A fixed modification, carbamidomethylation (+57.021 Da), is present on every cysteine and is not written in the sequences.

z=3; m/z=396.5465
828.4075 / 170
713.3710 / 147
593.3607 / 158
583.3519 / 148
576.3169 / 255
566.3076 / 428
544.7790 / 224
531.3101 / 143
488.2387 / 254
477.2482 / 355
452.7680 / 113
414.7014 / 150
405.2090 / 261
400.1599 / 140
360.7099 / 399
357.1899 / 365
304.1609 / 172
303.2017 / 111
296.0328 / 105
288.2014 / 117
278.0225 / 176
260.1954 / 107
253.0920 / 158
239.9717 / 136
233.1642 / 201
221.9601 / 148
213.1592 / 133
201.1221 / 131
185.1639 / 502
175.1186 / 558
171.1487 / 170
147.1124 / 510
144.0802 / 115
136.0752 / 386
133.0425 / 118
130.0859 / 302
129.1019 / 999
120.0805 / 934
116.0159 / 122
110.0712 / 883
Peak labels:
* 147.1124 = y1 +K
* 260.1954 = y2 +L
* 477.2482 = y4 +GC
* 576.3169 = y5 +V
* 713.3710 = y6 +H
* 357.1899 = y6++
* 828.4075 = y7 +D
* 414.7014 = y7++
* 488.2387 = y8++ +F
* 544.7790 = y9++ +L
* 213.1592 = b2 +VL
* 129.1019 = y1-H2O
* 130.0859 = y1-NH3
* 185.1639 = a2
* 253.0920 = int. DH
* 400.1599 = int. FDH
* 110.0712 = immonium H
* 120.0805 = immonium F
* 133.0425 = immonium C(cam)
First choice: VLFDHVGCLK
Estimated confidence: 0.99
Could also be: -
Mods: only the fixed ones
Formula: C54H86N14O14S
Intensity explained: 61%
Bond coverage: 8 of 9
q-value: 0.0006
From protein: DNA topoisomerase 2-alpha (TOP2A, P11388)
Termini: one end was not made by the enzyme
Order not shown by the fragments: G7-C8

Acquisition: Biological source: Homo sapiens. The sample: material: cells; treatment: bait: FLAG-S-USP46; extract: tandem affinity purification (anti-FLAG then S-protein). The sample was digested using trypsin. Measured on Q Exactive (HCD).